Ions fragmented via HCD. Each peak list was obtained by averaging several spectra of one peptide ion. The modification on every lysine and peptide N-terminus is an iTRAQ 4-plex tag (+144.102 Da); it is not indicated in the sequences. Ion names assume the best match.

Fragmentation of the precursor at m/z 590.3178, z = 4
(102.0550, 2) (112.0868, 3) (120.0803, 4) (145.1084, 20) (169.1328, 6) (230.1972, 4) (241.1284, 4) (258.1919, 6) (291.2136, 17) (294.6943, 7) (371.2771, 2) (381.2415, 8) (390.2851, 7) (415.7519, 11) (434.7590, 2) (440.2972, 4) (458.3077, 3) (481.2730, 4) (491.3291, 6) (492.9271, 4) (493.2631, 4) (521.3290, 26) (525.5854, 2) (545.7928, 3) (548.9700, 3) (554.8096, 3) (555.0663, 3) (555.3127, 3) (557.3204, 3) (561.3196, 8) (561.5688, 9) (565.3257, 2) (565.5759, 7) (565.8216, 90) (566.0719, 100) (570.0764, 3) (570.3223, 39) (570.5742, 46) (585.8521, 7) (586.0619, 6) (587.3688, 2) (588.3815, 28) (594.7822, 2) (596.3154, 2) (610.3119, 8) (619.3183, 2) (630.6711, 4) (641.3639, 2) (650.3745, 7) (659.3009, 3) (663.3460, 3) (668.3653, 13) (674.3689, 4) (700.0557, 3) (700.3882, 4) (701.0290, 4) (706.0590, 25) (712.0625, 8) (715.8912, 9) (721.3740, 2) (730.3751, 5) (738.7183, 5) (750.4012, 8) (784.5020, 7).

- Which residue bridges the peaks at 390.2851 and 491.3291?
  The interval measures 101.0440 and matches threonine (T), residue mass 101.0477.

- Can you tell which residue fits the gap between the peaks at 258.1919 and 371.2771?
  The gap equals 113.0852 and corresponds to leucine or isoleucine (L/I), which has a residue mass of 113.0841.

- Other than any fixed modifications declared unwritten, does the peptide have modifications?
  Yes. Modification(s): phosphorylation on S6.

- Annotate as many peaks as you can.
  102.0550 is imm(E) | 112.0868 is imm(R-NH3) | 120.0803 is imm(F) | 145.1084 is cleaved tag | 230.1972 is a1 | 258.1919 is b1 | 291.2136 is y1 | 294.6943 is y4++ | 371.2771 is b2 | 381.2415 is b5++ | 390.2851 is y2 | 415.7519 is b6-H3PO4++ | 440.2972 is b3-H2O | 458.3077 is b3 | 481.2730 is b7-H3PO4++ | 491.3291 is y3 | 521.3290 is y8++ | 525.5854 is b11+++ | 545.7928 is b8-H3PO4++ | 565.8216 is p-H3PO4++++ | 566.0719 is p-H3PO4++++ iso1 | 585.8521 is y9++ | 586.0619 is p-NH3++++ | 587.3688 is b4-H2O | 588.3815 is y4 | 594.7822 is b8++ | 610.3119 is b9-H3PO4++ | 641.3639 is y10-H2O++ | 650.3745 is y10++ | 659.3009 is b9++ | 701.0290 is y16+++ | 715.8912 is y11++ | 750.4012 is y12-H3PO4++ | 784.5020 is y6

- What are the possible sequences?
  LLSFRS(+79.97)MEETRPVPTVK 95%

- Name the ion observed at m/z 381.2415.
  m/z 381.2415 is b5++: the first 5 residues (LLSFR), charge 2+.